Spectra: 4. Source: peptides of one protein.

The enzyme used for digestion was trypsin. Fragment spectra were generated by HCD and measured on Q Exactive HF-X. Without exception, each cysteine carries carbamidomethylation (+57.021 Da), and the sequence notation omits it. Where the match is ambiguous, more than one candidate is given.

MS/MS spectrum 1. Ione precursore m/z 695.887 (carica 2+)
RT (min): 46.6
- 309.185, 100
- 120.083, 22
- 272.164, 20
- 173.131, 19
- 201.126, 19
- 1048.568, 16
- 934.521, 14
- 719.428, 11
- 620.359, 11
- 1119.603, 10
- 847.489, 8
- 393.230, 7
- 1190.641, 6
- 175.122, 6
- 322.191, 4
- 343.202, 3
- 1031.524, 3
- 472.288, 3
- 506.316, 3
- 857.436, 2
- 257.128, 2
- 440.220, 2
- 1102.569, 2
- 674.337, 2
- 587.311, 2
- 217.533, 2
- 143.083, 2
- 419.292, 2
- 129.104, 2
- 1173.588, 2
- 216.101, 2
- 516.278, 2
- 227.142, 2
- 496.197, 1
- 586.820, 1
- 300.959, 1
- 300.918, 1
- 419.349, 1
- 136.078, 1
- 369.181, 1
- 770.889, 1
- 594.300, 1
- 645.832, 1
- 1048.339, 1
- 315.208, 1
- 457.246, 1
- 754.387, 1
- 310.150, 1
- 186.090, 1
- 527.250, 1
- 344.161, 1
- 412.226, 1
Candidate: SLAANSQVNLAFR - high, 99%
Fragment ions:
175.12: y1 +R
322.19: y2 +F
393.23: y3 +A
506.32: y4 +L
620.36: y5 +N
719.43: y6 +V
847.49: y7 +Q
934.52: y8 +S
1048.57: y9 +N
1119.60: y10 +A
1190.64: y11 +A
201.13: b2 +SL
272.16: b3 +A
343.20: b4 +A
457.25: b5 +N
516.28: y9-NH3++
1102.57: y10-NH3
586.82: y11-H2O++
587.31: y11-NH3++
440.22: b5-NH3
527.25: b6-NH3
754.39: b8-NH3
173.13: a2
315.21: a4
143.08: internal-AA
186.09: internal-AN
216.10: internal-SQ
257.13: internal-AAN
344.16: internal-AANS
120.08: imm. F

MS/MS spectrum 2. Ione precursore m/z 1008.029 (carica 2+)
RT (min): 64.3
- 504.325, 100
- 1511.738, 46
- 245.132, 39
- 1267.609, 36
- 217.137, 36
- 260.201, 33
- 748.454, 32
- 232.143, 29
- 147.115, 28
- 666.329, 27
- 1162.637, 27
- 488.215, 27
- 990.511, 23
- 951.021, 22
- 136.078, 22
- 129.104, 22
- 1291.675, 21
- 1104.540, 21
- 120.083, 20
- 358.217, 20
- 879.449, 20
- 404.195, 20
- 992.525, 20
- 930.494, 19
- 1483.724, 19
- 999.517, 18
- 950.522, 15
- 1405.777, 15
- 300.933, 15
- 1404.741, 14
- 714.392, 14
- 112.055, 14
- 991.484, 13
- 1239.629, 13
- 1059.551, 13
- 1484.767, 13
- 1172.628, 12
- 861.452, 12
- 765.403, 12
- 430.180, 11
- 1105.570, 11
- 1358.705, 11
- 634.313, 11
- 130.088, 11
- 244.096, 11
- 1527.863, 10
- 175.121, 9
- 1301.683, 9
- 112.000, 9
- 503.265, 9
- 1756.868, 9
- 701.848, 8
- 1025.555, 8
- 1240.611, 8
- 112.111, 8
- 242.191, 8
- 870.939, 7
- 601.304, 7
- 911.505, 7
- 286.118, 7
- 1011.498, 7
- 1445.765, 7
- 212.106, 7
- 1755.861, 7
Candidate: DRTDLLFENYPFPFLK - high, 99%
Fragment ions:
147.12: y1 +K
260.20: y2 +L
504.33: y4 +PF
748.45: y6 +PF
911.51: y7 +Y
1025.56: y8 +N
1301.68: y10 +FE
1527.86: y12 +LL
950.52: y15++ +RTD
488.22: b4
601.30: b5 +L
714.39: b6 +L
861.45: b7 +F
990.51: b8 +E
1104.54: b9 +N
1267.61: b10 +Y
634.31: b10++
1511.74: b12 +PF
1755.86: b14 +PF
129.10: y1-H2O
130.09: y1-NH3
242.19: y2-H2O
999.52: precursor-NH3++
217.14: internal-PF-CO
245.13: internal-PF
358.22: internal-PFL
120.08: imm. F
136.08: imm. Y
951.02: y15++ M+1
1756.87: b14 M+1
Probably mixed in: ENFGYLEGINLVYVGDGR (2+, m/z 1008.01): y1 175.12, y2 232.14, b2 244.10, y4 404.20, y5 503.27, y6 666.33, y7 765.40, y9 992.53, y11 1162.64, y12 1291.68

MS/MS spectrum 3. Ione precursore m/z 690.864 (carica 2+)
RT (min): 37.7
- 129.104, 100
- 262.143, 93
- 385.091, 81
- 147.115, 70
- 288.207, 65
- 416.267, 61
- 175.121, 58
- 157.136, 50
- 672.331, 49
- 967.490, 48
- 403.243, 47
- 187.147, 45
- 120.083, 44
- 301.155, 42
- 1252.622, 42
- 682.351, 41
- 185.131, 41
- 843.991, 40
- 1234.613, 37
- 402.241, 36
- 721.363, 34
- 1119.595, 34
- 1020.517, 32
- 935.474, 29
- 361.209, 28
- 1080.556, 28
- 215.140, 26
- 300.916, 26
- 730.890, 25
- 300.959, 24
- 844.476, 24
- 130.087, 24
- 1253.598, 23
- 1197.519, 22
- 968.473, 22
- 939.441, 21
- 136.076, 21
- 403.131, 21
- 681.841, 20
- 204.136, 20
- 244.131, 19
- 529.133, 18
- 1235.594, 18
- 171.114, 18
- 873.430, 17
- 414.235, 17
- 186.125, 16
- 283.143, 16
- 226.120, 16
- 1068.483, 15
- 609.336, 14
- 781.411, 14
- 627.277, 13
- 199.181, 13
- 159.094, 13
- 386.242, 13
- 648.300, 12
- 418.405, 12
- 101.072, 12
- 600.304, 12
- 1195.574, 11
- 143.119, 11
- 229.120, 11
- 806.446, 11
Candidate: KGDIGEATTFVDK - high, 99%
Fragment ions:
147.12: y1 +K
262.14: y2 +D
361.21: y3 +V
609.34: y5 +TF
781.41: y7 +AT
967.49: y9 +GE
1080.56: y10 +I
1195.57: y11 +D
1252.62: y12 +G
186.13: b2 +KG
301.16: b3 +D
414.24: b4 +I
600.30: b6 +GE
873.43: b9 +ATT
1020.52: b10 +F
1119.60: b11 +V
1234.61: b12 +D
129.10: y1-H2O
130.09: y1-NH3
244.13: y2-H2O
1235.59: y12-NH3
283.14: b3-H2O
386.24: a4
681.84: precursor-H2O++
682.35: precursor-NH3++
120.08: imm. F

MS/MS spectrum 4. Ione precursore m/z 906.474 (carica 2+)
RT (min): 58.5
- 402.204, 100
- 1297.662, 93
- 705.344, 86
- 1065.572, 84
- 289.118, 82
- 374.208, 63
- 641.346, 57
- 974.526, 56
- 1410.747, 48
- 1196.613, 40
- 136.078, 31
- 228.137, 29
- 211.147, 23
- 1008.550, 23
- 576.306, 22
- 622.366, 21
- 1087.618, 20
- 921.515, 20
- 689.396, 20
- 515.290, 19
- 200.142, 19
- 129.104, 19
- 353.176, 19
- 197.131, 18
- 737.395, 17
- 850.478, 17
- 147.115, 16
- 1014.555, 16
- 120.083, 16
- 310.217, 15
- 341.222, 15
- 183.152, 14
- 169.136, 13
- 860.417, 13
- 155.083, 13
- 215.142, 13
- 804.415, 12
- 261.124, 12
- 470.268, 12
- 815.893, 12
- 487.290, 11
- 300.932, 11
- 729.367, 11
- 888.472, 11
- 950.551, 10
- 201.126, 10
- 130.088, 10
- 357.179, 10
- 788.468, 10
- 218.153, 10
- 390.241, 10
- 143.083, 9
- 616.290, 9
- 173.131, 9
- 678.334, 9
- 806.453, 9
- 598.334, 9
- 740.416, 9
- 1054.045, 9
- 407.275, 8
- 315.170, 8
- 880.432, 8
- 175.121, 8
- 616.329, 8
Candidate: SSNIITMGSALDNTFIK - high, 99%
Fragment ions:
147.12: y1 +K
407.28: y3 +FI
622.37: y5 +NT
737.40: y6 +D
850.48: y7 +L
921.52: y8 +A
1008.55: y9 +S
1065.57: y10 +G
1196.61: y11 +M
1297.66: y12 +T
1410.75: y13 +I
289.12: b3 +SSN
402.20: b4 +I
515.29: b5 +I
129.10: y1-H2O
130.09: y1-NH3
390.24: y3-NH3
598.33: b6-H2O
729.37: b7-H2O
261.12: a3
374.21: a4
487.29: a5
197.13: internal-IT-H2O
200.14: internal-NI-CO
215.14: internal-IT
228.14: internal-NI
315.17: internal-SNI
341.22: internal-NII
120.08: imm. F

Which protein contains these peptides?
Cellulose biosynthesis cyclic di-GMP-binding regulatory protein BcsB (RAK27_11115, A0AAW9K010, Carnobacterium maltaromaticum).

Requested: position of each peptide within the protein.
SLAANSQVNLAFR (355-367), DRTDLLFENYPFPFLK (456-471), SSNIITMGSALDNTFIK (526-542), KGDIGEATTFVDK (639-651).

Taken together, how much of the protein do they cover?
59 of 693 residues, which is 9%.